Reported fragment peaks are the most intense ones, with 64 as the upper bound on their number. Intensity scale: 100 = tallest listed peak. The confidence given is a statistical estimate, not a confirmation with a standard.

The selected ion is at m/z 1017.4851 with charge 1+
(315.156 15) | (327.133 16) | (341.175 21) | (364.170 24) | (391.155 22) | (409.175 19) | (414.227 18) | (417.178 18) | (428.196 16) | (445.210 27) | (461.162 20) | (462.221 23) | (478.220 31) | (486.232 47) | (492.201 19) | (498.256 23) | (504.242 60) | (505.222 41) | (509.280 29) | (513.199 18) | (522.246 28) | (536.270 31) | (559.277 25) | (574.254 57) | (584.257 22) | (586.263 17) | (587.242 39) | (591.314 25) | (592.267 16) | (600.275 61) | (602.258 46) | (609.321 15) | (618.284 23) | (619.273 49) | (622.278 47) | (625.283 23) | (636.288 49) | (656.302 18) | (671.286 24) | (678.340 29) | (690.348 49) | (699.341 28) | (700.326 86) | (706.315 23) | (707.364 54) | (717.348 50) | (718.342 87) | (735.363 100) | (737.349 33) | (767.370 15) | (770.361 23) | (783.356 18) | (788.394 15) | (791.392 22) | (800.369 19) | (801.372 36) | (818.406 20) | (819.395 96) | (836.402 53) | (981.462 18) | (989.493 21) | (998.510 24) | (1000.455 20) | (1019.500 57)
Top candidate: GTYSLNVTY (confidence 99%)
Calculated monoisotopic mass: 1016.4815 Da
Precursor error: -3.6 ppm
Explained intensity: 40%
Bond coverage: 5 of 8
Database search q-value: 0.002
Protein: Filamin-A (FLNA, P21333)
Precursor neutral mass: 1016.478 Da
Peak labels: 391.155 b4-H2O | 409.175 b4 | 414.227 internal SLNV | 478.220 y4-H2O | 504.242 b5-H2O | 522.246 b5 | 591.314 y5-H2O | 609.321 y5 | 618.284 b6-H2O | 619.273 b6-NH3 | 636.288 b6 | 678.340 y6-H2O | 707.364 a7 | 717.348 b7-H2O | 718.342 b7-NH3 | 735.363 b7 | 818.406 b8-H2O | 819.395 b8-NH3 | 836.402 b8 | 1000.455 precursor-NH3

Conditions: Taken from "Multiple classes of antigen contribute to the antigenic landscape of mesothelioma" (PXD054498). The material is from Homo sapiens. The sample: material: pleural effusion cells; clinical group: epithelioid malignant pleural mesothelioma; extract: HLA class I peptides (W6/32 immunoprecipitation). Measurement was carried out with no protease digestion. The data come from Bruker Daltonics timsTOF series.